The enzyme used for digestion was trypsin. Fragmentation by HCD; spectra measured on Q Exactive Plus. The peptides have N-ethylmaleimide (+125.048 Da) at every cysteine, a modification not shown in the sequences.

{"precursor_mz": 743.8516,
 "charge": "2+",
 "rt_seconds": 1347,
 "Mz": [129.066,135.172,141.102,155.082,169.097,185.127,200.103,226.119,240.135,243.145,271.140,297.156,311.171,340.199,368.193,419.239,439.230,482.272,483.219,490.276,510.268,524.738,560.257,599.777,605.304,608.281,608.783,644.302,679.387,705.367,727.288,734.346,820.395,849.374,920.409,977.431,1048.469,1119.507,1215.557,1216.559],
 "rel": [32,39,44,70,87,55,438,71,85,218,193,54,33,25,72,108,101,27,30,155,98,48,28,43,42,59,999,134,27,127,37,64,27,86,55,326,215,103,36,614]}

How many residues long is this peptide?
Its length is 16 residues.

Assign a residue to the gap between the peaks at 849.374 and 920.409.
Delta = 71.035; match: alanine (A) (residue mass 71.037).

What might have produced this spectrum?
#1 AGAAPAAGADEDAPHR[+10.0083] (secure, 99%)

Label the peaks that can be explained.
129.066 b2; 141.102 AP-CO internal; 169.097 AP internal; 185.127 y1; 200.103 b3; 240.135 AAP internal; 243.145 a4; 271.140 b4; 297.156 GAAP internal; 311.171 AAPA internal; 340.199 a5; 368.193 b5; 419.239 y3; 439.230 b6; 482.272 a7; 483.219 PAAGAD internal; 490.276 y4; 510.268 b7; 524.738 y10^2; 560.257 y11^2; 599.777 y12-H2O^2; 605.304 y5; 608.783 y12^2; 644.302 y13^2; 734.346 y6; 849.374 y7; 920.409 y8; 977.431 y9; 1048.469 y10; 1119.507 y11; 1216.559 y12

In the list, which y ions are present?
y1, y3, y4, y5, y6, y7, y8, y9, y10, y11, y12 and y13.

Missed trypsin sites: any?
No, none.